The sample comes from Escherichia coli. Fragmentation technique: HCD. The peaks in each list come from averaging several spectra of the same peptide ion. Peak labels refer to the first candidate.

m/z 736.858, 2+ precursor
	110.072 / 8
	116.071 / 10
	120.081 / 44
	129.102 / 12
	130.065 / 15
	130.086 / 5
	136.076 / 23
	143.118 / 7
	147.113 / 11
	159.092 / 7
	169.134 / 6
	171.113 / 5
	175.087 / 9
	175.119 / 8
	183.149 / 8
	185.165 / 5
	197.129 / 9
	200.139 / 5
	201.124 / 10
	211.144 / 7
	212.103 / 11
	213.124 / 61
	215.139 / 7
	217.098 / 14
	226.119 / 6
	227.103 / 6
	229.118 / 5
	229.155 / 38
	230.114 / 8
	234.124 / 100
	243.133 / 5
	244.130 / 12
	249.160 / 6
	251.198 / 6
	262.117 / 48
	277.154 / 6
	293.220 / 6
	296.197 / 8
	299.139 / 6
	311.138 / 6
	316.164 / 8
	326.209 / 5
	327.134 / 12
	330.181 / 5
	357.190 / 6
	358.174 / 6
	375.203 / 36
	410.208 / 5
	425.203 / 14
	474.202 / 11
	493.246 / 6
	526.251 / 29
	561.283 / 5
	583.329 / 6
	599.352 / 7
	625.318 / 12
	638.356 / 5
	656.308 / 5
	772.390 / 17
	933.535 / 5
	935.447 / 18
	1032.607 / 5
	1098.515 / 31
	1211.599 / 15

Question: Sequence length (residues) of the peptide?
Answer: Residue count: 11.

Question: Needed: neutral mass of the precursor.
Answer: 1471.701 Da, i.e. (m/z − 1.00728) × 2.

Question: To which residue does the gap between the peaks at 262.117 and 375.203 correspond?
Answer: With a residue mass of 113.084, leucine or isoleucine (L/I) matches the gap of 113.086.

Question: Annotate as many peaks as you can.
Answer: 120.081 imm F, 129.102 y1-H2O, 130.086 y1-NH3, 136.076 imm Y, 147.113 y1, 201.124 internal VT, 234.124 a2, 244.130 y2-H2O, 249.160 internal IY-CO, 262.117 b2, 277.154 internal IY, 299.139 internal YY-CO, 311.138 internal YF, 327.134 internal YY, 357.190 b3-H2O, 358.174 b3-NH3, 375.203 b3, 410.208 internal YFV, 425.203 y3, 474.202 internal YYF, 526.251 y4, 625.318 y5, 772.390 y6, 935.447 y7, 1098.515 y8

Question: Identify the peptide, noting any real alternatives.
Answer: NFIYYFVTYDK
Assignment confidence: near certain

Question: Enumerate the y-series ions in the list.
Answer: y1, y3, y4, y5, y6, y7 and y8.

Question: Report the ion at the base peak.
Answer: At m/z 234.124: a2, corresponding to the first 2 residues (NF), charge 1+, minus CO.

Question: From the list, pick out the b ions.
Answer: b2 and b3.